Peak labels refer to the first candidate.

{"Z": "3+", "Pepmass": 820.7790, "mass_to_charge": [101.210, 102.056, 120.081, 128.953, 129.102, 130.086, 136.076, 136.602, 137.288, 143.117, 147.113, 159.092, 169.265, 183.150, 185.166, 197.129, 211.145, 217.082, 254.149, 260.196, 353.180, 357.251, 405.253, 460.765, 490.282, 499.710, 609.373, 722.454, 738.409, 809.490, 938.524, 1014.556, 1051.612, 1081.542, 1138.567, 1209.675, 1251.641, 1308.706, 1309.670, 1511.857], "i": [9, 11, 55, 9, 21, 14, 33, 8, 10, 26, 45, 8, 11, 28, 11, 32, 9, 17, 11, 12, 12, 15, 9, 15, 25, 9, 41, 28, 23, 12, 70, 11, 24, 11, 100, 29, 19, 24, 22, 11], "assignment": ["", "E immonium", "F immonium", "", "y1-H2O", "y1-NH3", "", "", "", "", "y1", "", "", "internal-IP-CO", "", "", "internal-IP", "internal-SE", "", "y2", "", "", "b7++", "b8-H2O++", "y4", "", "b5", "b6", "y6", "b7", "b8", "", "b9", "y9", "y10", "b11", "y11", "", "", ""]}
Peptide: REIPIISELTGLGDEVTFTEIK
Conf.: 99%
PTMs: none
Calculated monoisotopic mass: 2459.3159 Da
Mass error: -0.3 ppm
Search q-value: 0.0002
Observed mass: 2459.315 Da
Residues the ladder does not order: R1-I5, T10-G11, D14-V16, T17-F18, T19-E20

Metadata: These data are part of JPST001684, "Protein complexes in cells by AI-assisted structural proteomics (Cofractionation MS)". Sample: Bacillus subtilis subsp. subtilis str. 168. Conditions of this sample: strain: 168. The protease here was trypsin. Source instrument: Q Exactive.